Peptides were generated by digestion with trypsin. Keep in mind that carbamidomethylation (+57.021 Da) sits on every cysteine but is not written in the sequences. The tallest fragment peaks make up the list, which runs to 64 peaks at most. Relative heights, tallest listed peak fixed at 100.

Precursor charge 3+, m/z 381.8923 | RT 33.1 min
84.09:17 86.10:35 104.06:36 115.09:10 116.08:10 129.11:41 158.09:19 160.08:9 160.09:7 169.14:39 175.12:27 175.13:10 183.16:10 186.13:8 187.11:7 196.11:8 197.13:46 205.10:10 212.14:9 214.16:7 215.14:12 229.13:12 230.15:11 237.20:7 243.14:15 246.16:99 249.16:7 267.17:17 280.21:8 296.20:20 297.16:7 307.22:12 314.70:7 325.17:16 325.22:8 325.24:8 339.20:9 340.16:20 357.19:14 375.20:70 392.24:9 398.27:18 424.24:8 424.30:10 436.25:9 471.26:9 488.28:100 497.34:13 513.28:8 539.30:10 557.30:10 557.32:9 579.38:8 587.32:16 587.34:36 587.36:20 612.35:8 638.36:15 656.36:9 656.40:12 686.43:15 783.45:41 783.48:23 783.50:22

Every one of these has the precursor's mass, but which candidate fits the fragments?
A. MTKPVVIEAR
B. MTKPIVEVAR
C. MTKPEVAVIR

Chosen: A (MTKPVVIEAR). Count of matched b and y ions: 9 for A, 5 for B and 4 for C.

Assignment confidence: 99%
What each peak is: y1-NH3+ at 158.09, y1+ at 175.12, int(PV) at 197.13, a2+ at 205.10, int(IE-CO) at 215.14, y2-NH3+ at 229.13, int(IE) at 243.14, y2+ at 246.16, int(PVV) at 296.20, int(KPV) at 325.22, y3-H2O+ at 357.19, y3+ at 375.20, y7++ at 392.24, y4-NH3+ at 471.26, y4+ at 488.28, b5-H2O+ at 539.30, b5+ at 557.32, y5+ at 587.34, b6-H2O+ at 638.36, y6+ at 686.43, y7+ at 783.48